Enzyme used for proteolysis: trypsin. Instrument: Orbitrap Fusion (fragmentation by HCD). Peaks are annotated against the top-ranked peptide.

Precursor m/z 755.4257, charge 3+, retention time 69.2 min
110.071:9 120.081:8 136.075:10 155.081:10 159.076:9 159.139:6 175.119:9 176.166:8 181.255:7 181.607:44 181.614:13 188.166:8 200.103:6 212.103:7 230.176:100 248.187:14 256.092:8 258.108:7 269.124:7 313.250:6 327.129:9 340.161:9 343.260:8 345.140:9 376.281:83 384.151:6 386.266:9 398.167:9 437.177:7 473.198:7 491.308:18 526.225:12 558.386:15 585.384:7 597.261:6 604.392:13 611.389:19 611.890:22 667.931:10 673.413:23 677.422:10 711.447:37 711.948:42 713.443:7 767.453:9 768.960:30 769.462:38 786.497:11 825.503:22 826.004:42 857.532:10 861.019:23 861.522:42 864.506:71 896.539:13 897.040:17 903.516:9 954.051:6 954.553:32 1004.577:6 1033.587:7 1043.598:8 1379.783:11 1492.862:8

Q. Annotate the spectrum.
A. 136.08 is Y immonium, 200.10 is b3, 258.11 is int DAA, 340.16 is b5-18, 345.14 is int AGTD, 376.28 is y1, 473.20 is b6, 491.31 is y2, 526.23 is b7-18, 558.39 is int SLK[TMT6plex], 597.26 is b8-18, 604.39 is y3, 611.39 is y6(2+), 611.89 is y6(2+) M+1, 667.93 is y7(2+), 673.41 is int DSLK[TMT6plex], 711.45 is y8(2+), 711.95 is y8(2+) M+1, 767.45 is y4, 768.96 is y9(2+), 769.46 is y9(2+) M+1, 825.50 is y10(2+), 826.00 is y10(2+) M+1, 861.02 is y11(2+), 861.52 is y11(2+) M+1, 864.51 is y5, 896.54 is y12(2+), 897.04 is y12(2+) M+1, 954.05 is y13(2+), 1004.58 is y14(2+)

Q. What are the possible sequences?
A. AGAGTDAAIDSLK[TMT6plex]PYLDK[TMT6plex]
Probability: 0.99
Close rivals: nothing close

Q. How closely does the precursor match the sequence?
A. Compared with the calculated m/z (755.4228), the error amounts to +3.8 ppm.

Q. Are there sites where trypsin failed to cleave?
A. Zero.

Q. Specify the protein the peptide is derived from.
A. 6-phosphogluconate dehydrogenase, decarboxylating (gnd, P00350), residues 76 to 93.

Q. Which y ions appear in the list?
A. y1, y2, y3, y4, y5, y6, y7, y8, y9, y10, y11, y12, y13 and y14.